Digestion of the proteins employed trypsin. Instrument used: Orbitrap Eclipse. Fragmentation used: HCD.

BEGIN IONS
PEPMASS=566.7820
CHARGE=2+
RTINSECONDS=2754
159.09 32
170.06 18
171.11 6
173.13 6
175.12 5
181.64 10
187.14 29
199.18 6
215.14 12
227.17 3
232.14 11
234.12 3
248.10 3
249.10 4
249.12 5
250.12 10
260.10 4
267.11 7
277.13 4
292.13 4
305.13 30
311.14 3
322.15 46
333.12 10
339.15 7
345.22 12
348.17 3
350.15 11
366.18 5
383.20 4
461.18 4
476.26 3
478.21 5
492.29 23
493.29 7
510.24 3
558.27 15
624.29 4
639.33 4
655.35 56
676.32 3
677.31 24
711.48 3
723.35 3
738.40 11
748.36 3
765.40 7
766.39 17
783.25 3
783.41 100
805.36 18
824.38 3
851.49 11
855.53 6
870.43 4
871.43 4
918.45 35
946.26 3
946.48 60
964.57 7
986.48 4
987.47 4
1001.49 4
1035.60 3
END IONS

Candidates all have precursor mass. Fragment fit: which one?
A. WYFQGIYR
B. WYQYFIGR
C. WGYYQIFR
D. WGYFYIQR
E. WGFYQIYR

The peptide is WYQYFIGR (B).

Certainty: 99%
Peak identities: {"159.09": "immonium W", "171.11": "IG internal", "175.12": "y1", "232.14": "y2", "292.13": "YQ internal", "311.14": "YF internal", "322.15": "a2", "345.22": "y3", "350.15": "b2", "461.18": "b3-NH3", "478.21": "b3", "492.29": "y4", "558.27": "p-NH3²⁺", "655.35": "y5", "766.39": "y6-NH3", "783.41": "y6", "946.48": "y7"}